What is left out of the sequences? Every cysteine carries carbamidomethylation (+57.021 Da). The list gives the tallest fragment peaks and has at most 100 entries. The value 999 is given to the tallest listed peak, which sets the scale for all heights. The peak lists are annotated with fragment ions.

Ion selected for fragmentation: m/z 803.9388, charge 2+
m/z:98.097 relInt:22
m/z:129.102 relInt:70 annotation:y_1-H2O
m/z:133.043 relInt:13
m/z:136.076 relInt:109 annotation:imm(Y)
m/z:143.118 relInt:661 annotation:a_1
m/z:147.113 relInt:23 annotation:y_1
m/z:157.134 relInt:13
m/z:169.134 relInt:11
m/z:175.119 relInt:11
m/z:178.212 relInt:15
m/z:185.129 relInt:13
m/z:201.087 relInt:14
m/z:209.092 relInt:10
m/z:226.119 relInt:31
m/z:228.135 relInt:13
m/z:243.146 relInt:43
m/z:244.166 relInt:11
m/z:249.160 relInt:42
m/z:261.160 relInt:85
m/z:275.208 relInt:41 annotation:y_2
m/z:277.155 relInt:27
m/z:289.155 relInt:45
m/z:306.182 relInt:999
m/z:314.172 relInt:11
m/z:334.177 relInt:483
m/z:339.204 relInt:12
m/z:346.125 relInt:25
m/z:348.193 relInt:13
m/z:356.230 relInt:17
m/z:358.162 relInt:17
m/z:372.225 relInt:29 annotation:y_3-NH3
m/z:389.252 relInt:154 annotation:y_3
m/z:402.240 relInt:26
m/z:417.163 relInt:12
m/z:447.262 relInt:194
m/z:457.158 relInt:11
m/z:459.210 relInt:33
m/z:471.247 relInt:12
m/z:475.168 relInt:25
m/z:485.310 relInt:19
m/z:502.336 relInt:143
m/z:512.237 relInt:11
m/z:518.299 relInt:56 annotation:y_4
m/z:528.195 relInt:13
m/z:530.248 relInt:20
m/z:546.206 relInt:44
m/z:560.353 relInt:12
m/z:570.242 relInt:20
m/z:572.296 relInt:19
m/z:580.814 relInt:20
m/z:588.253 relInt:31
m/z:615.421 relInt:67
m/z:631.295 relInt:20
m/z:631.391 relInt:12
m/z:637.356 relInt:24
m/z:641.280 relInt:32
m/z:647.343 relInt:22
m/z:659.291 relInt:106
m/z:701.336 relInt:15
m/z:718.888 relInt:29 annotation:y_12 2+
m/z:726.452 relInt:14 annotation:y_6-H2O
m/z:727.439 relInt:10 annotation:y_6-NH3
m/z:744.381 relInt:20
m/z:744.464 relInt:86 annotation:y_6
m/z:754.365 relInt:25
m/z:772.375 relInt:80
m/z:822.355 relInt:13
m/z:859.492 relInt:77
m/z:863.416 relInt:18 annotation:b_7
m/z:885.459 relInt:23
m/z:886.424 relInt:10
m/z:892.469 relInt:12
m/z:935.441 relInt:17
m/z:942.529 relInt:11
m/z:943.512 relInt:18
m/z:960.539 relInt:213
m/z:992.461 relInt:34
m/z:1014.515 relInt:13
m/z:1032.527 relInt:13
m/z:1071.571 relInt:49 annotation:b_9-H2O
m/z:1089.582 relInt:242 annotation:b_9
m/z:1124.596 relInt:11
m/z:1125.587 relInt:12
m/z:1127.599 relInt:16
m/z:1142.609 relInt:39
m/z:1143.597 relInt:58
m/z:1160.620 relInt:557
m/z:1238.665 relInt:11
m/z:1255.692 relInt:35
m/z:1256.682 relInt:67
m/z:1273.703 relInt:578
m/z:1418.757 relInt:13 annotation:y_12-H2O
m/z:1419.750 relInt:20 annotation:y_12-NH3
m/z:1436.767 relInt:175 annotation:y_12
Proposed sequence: [Acetyl]-KN[Deamidated]SLYDVLLENKK - 98%
Modifications: acetylation on the N-terminus and deamidation on N2
Calculated mass: 1605.8614 Da
Error: +1.0 ppm
Explained intensity: 27%
Measured neutral mass: 1605.863 Da

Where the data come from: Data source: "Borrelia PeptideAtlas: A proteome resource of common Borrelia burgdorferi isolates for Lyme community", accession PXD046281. Species of origin: Borreliella burgdorferi.